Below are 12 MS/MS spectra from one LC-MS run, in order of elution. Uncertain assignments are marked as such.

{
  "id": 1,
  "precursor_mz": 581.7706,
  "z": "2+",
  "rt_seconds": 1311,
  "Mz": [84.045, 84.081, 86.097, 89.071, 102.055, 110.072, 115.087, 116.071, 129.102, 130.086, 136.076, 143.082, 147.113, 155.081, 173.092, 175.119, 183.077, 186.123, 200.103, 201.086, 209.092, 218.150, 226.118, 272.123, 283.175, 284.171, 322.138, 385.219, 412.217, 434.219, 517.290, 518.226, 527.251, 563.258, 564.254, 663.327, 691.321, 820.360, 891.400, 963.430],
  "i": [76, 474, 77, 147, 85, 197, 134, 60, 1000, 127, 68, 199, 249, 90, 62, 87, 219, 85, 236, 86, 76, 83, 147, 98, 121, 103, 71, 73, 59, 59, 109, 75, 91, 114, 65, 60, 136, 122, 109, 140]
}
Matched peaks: 147.113: y1, 284.171: y2, 385.219: y3, 663.327: y5, 963.430: y8, 200.103: b2, 129.102: y1-18, 130.086: y1-17, 183.077: b2-17, 84.045: immonium E-18, 84.081: immonium K-17, 102.055: immonium E, 110.072: immonium H
Proposed peptides:
1. AQNGEFMTHK, probability 99%
Backbone bonds with an ion: 5 of 9
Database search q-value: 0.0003
Residues the ladder does not order: A1-Q2, N3-E5, F6-M7

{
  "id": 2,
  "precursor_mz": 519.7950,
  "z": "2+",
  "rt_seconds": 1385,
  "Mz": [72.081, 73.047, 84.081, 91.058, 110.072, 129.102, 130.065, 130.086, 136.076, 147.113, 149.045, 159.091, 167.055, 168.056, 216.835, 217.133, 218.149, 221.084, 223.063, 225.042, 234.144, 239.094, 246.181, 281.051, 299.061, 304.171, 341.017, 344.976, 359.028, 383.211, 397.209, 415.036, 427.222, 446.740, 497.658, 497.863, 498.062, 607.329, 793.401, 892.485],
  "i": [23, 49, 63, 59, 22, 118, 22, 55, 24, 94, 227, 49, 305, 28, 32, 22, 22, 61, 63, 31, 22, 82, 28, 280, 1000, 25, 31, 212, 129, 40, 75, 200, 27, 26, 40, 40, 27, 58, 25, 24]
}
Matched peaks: 147.113: y1, 246.181: y2, 607.329: b5, 304.171: b5^2+, 793.401: b6, 397.209: b6^2+, 892.485: b7, 446.740: b7^2+, 129.102: y1-18, 130.086: y1-17, 72.081: immonium V, 84.081: immonium K-17, 110.072: immonium H, 159.091: immonium W
Proposed peptides:
1. ARLHEWVK, probability 90%
Backbone bonds with an ion: 3 of 7
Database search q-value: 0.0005
Residues the ladder does not order: A1-E5

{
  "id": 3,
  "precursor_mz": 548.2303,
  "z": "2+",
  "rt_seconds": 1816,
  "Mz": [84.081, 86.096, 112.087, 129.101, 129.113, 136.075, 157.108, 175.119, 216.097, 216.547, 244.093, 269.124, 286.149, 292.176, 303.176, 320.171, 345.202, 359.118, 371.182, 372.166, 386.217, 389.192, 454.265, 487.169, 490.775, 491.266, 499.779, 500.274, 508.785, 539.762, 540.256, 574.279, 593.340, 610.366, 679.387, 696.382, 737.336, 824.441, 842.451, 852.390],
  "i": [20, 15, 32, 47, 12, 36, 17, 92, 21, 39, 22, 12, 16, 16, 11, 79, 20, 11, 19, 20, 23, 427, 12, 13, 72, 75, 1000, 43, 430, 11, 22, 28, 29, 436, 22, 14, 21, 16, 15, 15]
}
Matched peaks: 175.119: y1, 386.217: y4, 574.279: y6, 737.336: y7, 244.093: b2, 359.118: b3, 157.108: y1-18, 216.097: a2, 112.087: immonium R-17, 129.113: immonium R, 136.075: immonium Y
Proposed peptides:
1. NEDYGMGPGR, probability 90%
Backbone bonds with an ion: 5 of 9
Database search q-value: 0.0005
Residues the ladder does not order: N1-E2, G5-M6, G7-G9

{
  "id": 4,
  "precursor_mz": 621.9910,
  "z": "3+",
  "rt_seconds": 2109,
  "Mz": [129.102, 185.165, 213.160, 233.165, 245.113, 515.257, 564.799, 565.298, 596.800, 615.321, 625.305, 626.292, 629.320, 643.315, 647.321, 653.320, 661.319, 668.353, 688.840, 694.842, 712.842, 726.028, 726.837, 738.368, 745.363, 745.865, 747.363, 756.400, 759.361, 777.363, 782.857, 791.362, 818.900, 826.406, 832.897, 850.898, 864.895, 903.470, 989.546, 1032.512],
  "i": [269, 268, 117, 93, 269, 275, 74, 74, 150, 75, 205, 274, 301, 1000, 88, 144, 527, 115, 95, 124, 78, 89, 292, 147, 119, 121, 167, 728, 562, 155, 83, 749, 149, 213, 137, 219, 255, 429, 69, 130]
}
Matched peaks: 989.546: y9, 668.353: y13^2+, 826.406: y16^2+, 213.160: b2, 129.102: y1-18, 185.165: a2
Proposed peptides:
1. LVANMSGTTSSSSLQRPK, probability 60%
2. anything else, probability 40%

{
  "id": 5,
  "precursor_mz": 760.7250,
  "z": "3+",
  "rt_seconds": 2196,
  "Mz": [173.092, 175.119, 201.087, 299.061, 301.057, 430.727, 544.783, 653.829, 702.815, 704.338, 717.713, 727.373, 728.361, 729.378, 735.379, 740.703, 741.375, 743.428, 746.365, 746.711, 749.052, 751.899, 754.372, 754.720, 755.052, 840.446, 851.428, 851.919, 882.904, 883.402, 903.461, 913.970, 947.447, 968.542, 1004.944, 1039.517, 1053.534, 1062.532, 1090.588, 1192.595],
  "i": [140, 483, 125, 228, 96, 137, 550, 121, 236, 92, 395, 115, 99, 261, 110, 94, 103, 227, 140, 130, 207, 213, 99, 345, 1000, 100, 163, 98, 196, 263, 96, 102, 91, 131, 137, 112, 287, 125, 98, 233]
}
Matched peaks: 175.119: y1, 704.338: y6, 430.727: y7^2+, 544.783: y9^2+, 717.713: y19^3+, 1192.595: b11, 1053.534: b19^2+, 913.970: y16-17^2+, 754.720: precursor-18^3+, 755.052: precursor-17^3+
Proposed peptides:
1. EGIHVRLSGQDVERGTFSHR, probability 60%
2. anything else, probability 40%

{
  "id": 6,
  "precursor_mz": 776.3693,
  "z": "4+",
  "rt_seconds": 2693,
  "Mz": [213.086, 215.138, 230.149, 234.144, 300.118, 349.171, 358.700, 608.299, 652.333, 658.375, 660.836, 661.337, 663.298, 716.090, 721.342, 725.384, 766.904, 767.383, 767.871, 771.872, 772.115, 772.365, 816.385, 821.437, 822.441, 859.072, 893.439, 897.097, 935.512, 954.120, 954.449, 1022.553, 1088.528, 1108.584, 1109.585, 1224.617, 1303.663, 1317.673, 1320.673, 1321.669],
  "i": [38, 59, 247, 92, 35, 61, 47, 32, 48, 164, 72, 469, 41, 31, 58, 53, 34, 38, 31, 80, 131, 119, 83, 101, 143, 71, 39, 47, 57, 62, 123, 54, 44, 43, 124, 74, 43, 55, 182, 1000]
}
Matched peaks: 358.700: y6^2+, 608.299: y11^2+, 721.342: y13^2+, 816.385: y22^3+, 859.072: y23^3+, 954.120: y26^3+, 215.138: a2, 771.872: precursor-18^4+, 772.115: precursor-17^4+, 772.365: precursor-17^4+ 13C, 954.449: y26^3+ 13C
Proposed peptides:
1. ELGDIQGHSRPVNEEPEPSEADAAGRWR, probability 60%
2. anything else, probability 40%
Probably mixed in: TKPDSSIYPLVDSK [z=2] - 230.149: b2, 234.144: y2, 349.171: y3, 658.375: y6, 821.437: y7, 1108.584: y10, 1320.673: y12

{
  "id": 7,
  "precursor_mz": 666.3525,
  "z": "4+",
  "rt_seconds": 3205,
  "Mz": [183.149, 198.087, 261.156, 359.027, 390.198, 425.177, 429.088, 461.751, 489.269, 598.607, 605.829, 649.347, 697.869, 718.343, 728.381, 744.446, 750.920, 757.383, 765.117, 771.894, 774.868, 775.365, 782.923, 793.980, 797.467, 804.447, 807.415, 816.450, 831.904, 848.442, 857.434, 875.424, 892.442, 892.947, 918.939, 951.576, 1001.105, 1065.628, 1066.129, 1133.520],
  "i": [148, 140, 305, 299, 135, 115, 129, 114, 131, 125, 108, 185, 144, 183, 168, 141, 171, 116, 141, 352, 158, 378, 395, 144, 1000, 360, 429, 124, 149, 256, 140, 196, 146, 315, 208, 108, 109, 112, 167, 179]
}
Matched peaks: 605.829: y11^2+, 649.347: y12^2+, 728.381: y14^2+, 771.894: y15^2+, 807.415: y16^2+, 848.442: y17-17^2+
Proposed peptides:
1. LAPTSAPGPASVASSASGPERPSEAVLR, probability 60%
2. anything else, probability 40%

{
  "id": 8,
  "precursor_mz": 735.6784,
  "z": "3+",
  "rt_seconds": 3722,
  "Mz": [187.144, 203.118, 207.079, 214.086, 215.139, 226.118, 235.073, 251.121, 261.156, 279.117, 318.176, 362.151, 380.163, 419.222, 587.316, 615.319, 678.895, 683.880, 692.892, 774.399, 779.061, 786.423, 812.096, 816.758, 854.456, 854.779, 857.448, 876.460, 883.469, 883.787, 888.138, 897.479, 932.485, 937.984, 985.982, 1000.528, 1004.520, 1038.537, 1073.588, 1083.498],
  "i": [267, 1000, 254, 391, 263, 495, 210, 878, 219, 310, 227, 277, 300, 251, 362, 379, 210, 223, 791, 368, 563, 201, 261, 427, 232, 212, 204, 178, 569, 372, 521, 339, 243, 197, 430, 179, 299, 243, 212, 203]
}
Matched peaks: 1073.588: y9, 985.982: y17^2+, 235.073: b2, 207.079: a2
Proposed peptides:
1. M(+15.99)SPDEGQEELEEVQAELKK, probability 60%
2. anything else, probability 40%

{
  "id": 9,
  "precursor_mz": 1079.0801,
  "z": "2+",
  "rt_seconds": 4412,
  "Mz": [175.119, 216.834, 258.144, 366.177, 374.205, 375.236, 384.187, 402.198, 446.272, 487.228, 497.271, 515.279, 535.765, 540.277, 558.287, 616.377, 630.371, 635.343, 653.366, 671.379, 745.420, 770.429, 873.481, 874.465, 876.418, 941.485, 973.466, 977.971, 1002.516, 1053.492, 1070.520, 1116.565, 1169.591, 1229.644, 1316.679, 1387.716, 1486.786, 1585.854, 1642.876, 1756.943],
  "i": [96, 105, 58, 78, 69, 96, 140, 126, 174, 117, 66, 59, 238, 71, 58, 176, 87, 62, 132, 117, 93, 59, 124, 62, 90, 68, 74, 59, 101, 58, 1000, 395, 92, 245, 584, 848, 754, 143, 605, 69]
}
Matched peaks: 175.119: y1, 375.236: y3, 446.272: y4, 616.377: y6, 745.420: y7, 873.481: y8, 1002.516: y9, 1116.565: y10, 1229.644: y11, 1316.679: y12, 1387.716: y13, 1486.786: y14, 1585.854: y15, 1642.876: y16, 258.144: b3, 402.198: b5, 515.279: b6, 384.187: b5-18, 497.271: b6-18, 653.366: b8-18, 374.205: a5
Proposed peptides:
1. GISGSIGVVASINEQEGIATVR, probability 99%
Backbone bonds with an ion: 16 of 21
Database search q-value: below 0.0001
Residues the ladder does not order: G1-S3, G4-S5, G17-I18, T20-V21

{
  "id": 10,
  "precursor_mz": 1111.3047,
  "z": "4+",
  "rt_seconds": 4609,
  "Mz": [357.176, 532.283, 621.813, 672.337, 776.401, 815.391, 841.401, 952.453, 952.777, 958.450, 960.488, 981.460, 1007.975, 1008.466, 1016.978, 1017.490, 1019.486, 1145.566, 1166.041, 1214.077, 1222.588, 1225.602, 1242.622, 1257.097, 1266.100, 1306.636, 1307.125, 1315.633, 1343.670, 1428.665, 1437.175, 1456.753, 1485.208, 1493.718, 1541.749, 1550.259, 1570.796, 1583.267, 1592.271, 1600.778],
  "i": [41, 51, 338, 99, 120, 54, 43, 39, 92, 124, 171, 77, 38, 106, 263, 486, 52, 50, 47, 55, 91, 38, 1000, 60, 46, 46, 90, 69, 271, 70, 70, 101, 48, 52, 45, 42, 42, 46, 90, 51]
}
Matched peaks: 532.283: y4, 776.401: y6, 960.488: y8, 1145.566: y10, 1242.622: y11, 621.813: y11^2+, 1343.670: y12, 672.337: y12^2+, 1456.753: y13, 981.460: b17^2+, 1016.978: b18^2+, 1166.041: b21^2+, 1222.588: b22^2+, 815.391: b22^3+, 1266.100: b23^2+, 1315.633: b24^2+, 1437.175: b26^2+, 958.450: b26^3+, 1493.718: b27^2+, 1550.259: b28^2+, 1600.778: b29^2+, 1225.602: y11-17, 1007.975: b18-18^2+, 1008.466: b18-17^2+, 1214.077: b22-17^2+, 1257.097: b23-18^2+, 1306.636: b24-18^2+, 1307.125: b24-17^2+, 1428.665: b26-17^2+, 1485.208: b27-17^2+, 1541.749: b28-17^2+, 1592.271: b29-17^2+, 357.176: int. IQD
Proposed peptides:
1. QFYHSIQDLSGGSRQQEAPSNLSVNELLTPQGPSPFTQQR, probability 90%
Backbone bonds with an ion: 14 of 39
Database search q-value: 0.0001
Residues the ladder does not order: Q1-E17, P19-N21, N25-E26, Q31-G32, P33-S34, P35-F36, T37-R40

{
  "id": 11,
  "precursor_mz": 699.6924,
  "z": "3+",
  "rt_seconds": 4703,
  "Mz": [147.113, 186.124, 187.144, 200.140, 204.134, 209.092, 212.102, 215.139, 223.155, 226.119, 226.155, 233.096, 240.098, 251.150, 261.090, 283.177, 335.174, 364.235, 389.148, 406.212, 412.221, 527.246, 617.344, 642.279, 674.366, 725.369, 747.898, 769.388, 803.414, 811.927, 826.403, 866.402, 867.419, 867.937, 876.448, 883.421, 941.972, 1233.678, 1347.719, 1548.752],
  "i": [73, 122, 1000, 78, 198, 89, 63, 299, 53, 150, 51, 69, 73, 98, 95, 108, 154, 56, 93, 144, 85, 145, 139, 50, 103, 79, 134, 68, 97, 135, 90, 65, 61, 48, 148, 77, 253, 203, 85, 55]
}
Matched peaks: 147.113: y1, 204.134: y2, 335.174: y3, 406.212: y4, 1233.678: y11, 617.344: y11^2+, 1347.719: y12, 674.366: y12^2+, 747.898: y13^2+, 811.927: y14^2+, 876.448: y15^2+, 941.972: y16^2+, 215.139: b2, 186.124: y2-18, 803.414: y14-17^2+, 867.937: y15-17^2+, 187.144: a2, 212.102: int. NP, 233.096: int. ME-28, 261.090: int. ME, 389.148: int. MEQ, 412.221: int. NPSL
Proposed peptides:
1. TIMEQFNPSLRNFIAMGK, probability 99%
Backbone bonds with an ion: 10 of 17
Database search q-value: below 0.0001
Residues the ladder does not order: T1-I2, P8-I14

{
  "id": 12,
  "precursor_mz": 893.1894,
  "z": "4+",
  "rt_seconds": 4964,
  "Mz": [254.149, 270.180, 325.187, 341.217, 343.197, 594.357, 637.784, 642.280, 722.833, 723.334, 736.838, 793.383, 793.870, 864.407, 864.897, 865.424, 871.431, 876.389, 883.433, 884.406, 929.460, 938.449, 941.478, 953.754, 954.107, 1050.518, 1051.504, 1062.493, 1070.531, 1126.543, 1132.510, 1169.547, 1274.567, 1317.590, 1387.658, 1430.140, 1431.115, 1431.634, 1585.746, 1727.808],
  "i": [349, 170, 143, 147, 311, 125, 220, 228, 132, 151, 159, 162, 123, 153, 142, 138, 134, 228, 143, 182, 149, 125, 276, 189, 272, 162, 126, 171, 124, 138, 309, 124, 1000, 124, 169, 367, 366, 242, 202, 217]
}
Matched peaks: 642.280: y6, 876.389: y8, 1062.493: y10, 1274.567: y12, 637.784: y12^2+, 1387.658: y13, 1727.808: y16, 864.407: y16^2+, 1317.590: y23^2+, 1430.140: y25^2+, 953.754: y25^3+, 343.197: b4, 254.149: b3-18, 325.187: b4-18, 594.357: b7-18, 270.180: int. VGL, 341.217: int. IAVG
Proposed peptides:
1. GTIAVGLVPQYYSLDHQPGWLPDSVAYHADDGK, probability 90%
Backbone bonds with an ion: 9 of 32
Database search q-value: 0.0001
Residues the ladder does not order: G1-A4, V5-V8, P9-Q10, Y11-Q17, P18-W20, P22-D23, S24-V25, A26-Y27, H28-K33

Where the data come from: The sample is from Mus musculus. Conditions of this sample: strain: NRAS-mutated mouse melanoma cells; material: cultured melanoma cells; medium: HAM F-12 with 10% fetal bovine serum; extract: anti-ARAF immunoprecipitation, on-bead tryptic digest. Protein cleavage by trypsin. Which instrument and fragmentation? Q Exactive HF-X and HCD.